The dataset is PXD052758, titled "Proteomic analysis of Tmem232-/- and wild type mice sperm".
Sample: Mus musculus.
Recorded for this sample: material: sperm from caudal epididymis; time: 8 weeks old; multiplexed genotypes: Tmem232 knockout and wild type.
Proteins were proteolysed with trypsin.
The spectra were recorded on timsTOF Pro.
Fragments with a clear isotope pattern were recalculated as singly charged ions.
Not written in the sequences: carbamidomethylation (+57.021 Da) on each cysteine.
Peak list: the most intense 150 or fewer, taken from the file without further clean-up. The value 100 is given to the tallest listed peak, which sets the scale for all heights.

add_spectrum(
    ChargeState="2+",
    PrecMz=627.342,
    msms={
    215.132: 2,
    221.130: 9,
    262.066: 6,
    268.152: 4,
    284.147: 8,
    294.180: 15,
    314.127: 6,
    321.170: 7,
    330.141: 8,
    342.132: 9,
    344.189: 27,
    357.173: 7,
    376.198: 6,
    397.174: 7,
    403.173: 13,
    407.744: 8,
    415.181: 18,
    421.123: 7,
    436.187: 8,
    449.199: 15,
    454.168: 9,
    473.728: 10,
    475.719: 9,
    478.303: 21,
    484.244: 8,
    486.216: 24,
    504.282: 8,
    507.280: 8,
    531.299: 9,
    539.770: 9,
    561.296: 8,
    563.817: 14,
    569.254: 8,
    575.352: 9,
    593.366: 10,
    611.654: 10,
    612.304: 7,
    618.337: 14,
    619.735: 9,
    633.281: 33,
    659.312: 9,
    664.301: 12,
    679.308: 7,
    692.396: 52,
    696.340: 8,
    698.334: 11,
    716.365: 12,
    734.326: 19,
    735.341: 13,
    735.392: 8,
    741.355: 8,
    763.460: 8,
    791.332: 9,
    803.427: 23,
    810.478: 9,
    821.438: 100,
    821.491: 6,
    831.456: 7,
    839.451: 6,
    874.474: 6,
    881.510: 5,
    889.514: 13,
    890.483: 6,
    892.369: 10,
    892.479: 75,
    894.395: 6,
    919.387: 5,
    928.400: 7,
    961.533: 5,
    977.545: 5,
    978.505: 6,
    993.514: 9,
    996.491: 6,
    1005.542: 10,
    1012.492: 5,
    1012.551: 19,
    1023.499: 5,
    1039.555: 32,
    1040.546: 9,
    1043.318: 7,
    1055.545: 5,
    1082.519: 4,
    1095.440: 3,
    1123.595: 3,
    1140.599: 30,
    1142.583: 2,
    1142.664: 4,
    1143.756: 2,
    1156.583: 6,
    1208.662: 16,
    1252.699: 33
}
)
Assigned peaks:
- y2, 294.180
- internal AEVD, 415.181
- y4, 478.303
- parent-H2O^2, 618.337
- y6, 692.396
- y7-H2O, 803.427
- y7, 821.438
- y8-H2O, 874.474
- y8, 892.479
- y9, 1039.555
- y10, 1140.599
Best candidate: ITFAEVDAIFK
Confidence: 0.99
Competing matches: none close
Modified residues: none
Molecular formula: C60H92N12O17
Calculated mass: 1252.6703 Da
Cleavages seen: 7 of 10
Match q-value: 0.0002
Protein: E3 ubiquitin-protein ligase RNF213 (Rnf213, E9Q555)
Position in protein: 1261-1271
Protein's organism: Mus musculus
Measured neutral mass: 1252.669 Da